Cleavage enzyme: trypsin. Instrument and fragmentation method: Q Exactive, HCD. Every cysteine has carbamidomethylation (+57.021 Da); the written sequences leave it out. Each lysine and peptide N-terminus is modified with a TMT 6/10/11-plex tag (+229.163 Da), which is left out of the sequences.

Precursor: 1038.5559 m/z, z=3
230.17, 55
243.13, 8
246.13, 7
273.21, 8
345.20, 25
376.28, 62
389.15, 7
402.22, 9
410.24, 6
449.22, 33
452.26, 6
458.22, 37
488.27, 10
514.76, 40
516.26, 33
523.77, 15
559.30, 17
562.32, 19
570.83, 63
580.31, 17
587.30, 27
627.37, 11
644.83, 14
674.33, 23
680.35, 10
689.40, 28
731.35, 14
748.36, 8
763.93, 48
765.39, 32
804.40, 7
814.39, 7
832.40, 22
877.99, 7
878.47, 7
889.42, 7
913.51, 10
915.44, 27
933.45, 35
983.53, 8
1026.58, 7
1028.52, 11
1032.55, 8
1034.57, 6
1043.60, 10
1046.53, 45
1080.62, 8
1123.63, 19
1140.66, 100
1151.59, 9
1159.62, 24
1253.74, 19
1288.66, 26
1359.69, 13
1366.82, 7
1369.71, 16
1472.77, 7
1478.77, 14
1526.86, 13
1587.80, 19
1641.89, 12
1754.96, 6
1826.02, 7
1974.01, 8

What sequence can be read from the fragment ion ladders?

The neutral mass of the precursor (m/z 1038.5559, 3+) is 3112.646 Da.

In the y series, reading runs from the C-terminus and begins at water plus a proton (19.018):
y1 376.28: +357.26 = K(+229.16)
y? 689.40: +313.12 = an unresolved gap
y? 1043.60: +354.20 = an unresolved gap
y? 1140.66: +97.06 = P
y? 1253.74: +113.08 = L/I
y? 1366.82: +113.08 = L/I
y? 1526.86: +160.04 = C(+57.02)
y? 1641.89: +115.03 = D
y? 1754.96: +113.07 = L/I
Gap from the last y ion to MH+: 1358.69 = an unresolved gap

In the b series, reading runs from the N-terminus and begins at a proton (1.007):
b1 345.20: +344.19 = D with the terminal +229.16
b2 402.22: +57.02 = G
b3 516.26: +114.04 = N
b4 587.30: +71.04 = A
b5 674.33: +87.03 = S
b6 731.35: +57.02 = G
b7 832.40: +101.05 = T
b8 933.45: +101.05 = T
b9 1046.53: +113.08 = L/I
b10 1159.62: +113.09 = L/I
b11 1288.66: +129.04 = E
b12 1359.69: +71.03 = A
b13 1472.77: +113.08 = L/I
b14 1587.80: +115.03 = D
b? 1974.01: +386.21 = an unresolved gap

That gives DGNASGTTLLEALDCLLP(354.20 Da)(313.12 Da)K; these steps do not settle the rest. Any L could be I.

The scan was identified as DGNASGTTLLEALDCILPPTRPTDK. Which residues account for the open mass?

354.20 Da is PTR, whose residues add up to 354.202.
313.12 Da is PTD, whose residues add up to 313.127.
The peptide's calculated mass is 3112.648 Da.

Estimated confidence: confident, 99%
Peaks accounted for: 230.17 -> tag ion; 243.13 -> internal-LE; 345.20 -> b1; 376.28 -> y1; 389.15 -> internal-LDC; 402.22 -> b2; 452.26 -> internal-PPTR; 488.27 -> a3; 516.26 -> b3; 559.30 -> a4; 562.32 -> y8-17(2+); 570.83 -> y8(2+); 587.30 -> b4; 627.37 -> y9(2+); 674.33 -> b5; 689.40 -> y4; 731.35 -> b6; 763.93 -> y11(2+); 804.40 -> a7; 814.39 -> b7-18; 832.40 -> b7; 877.99 -> y13(2+); 913.51 -> y14(2+); 915.44 -> b8-18; 933.45 -> b8; 1026.58 -> y7-17; 1028.52 -> b9-18; 1032.55 -> parent-18(3+); 1034.57 -> y16(2+); 1043.60 -> y7; 1046.53 -> b9; 1123.63 -> y8-17; 1140.66 -> y8; 1159.62 -> b10; 1253.74 -> y9; 1288.66 -> b11; 1359.69 -> b12; 1366.82 -> y10; 1369.71 -> b24(2+); 1472.77 -> b13; 1526.86 -> y11; 1587.80 -> b14; 1641.89 -> y12; 1754.96 -> y13; 1826.02 -> y14; 1974.01 -> b17